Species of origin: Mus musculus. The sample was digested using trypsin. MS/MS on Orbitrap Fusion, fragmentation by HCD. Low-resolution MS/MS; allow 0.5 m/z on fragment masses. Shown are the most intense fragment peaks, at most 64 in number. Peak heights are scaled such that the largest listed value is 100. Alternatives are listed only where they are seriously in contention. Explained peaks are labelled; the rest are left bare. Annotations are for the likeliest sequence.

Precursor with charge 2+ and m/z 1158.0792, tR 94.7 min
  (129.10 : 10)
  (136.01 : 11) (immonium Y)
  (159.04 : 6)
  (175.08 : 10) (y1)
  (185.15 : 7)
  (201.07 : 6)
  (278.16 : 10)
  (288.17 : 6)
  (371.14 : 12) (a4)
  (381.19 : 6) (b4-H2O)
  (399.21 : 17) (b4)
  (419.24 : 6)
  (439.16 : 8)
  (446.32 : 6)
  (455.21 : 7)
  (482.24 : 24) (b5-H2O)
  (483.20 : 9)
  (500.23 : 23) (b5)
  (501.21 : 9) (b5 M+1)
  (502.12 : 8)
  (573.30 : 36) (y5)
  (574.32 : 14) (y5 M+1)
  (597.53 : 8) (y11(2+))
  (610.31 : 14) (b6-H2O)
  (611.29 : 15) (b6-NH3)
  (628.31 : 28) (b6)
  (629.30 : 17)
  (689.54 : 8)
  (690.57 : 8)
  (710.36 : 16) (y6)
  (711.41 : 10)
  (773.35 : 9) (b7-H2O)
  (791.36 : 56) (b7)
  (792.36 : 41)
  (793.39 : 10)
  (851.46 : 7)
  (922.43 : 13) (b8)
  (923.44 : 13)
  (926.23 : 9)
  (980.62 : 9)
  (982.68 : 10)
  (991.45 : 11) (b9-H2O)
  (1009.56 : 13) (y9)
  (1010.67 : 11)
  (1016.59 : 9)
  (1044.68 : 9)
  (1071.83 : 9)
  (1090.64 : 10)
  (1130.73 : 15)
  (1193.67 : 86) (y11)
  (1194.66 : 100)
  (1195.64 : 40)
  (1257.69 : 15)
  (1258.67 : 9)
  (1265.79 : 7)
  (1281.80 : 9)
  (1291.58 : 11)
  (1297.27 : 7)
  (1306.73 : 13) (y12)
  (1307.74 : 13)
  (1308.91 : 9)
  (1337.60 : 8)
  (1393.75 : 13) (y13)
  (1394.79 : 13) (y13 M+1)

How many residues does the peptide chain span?
Its length is 21 residues.

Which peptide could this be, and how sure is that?
[Gln->pyro-Glu]-QSSLTQYMSIPSSVIHPAMVR
Match confidence: almost certain

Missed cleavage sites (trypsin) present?
None present.

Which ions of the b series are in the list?
b4, b5, b6, b7 and b8.

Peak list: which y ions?
y1, y5, y6, y9, y11, y12 and y13.

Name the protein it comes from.
Translation initiation factor eIF2B subunit delta (Eif2b4, Q61749), residues 190 to 210.